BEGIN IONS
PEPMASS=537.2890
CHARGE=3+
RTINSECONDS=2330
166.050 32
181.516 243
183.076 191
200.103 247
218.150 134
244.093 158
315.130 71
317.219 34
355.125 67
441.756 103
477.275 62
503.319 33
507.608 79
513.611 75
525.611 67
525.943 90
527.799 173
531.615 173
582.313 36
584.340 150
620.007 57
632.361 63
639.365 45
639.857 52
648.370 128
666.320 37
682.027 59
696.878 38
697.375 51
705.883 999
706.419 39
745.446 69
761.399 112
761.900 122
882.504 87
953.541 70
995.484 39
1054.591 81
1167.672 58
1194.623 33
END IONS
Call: AQDQLTAHIESVVAK, secure
Mods: none | Precursor mass error: -1.2 ppm | Bonds covered: 12 of 14 | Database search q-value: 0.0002 | Source protein: Uncharacterized protein (CHLRE_06g289600v5, A0A2K3DQB5) | Position in protein: 269-283 | Species: Chlamydomonas reinhardtii | Precursor neutral mass: 1608.845 Da | Residues the ladder does not order: S11-V12, A14-K15
Peak identities: y13^2+ (705.883) | b2 (200.103) | b2-NH3 (183.076) | y10^2+ (527.799) | p-NH3^3+ (531.615) | int(QD) (244.093) | y11^2+ (584.340) | y2 (218.150) | y12^2+ (648.370) | y14-NH3^2+ 13C (761.900) | y14-NH3^2+ (761.399) | y8^2+ (441.756) | y8 (882.504) | y10 (1054.591) | y14^3+ (513.611) | b3 (315.130) | y9 (953.541) | y7 (745.446) | y6 (632.361) | y9^2+ (477.275) | y11 (1167.672) | y12-NH3^2+ (639.857) | y13-NH3^2+ (697.375) | y12-H2O^2+ (639.365) | y13-H2O^2+ (696.878) | y3 (317.219) | y5 (503.319)

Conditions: The sample analysed here came from Chlamydomonas reinhardtii. Protein cleavage by trypsin. Acquired on Orbitrap Eclipse.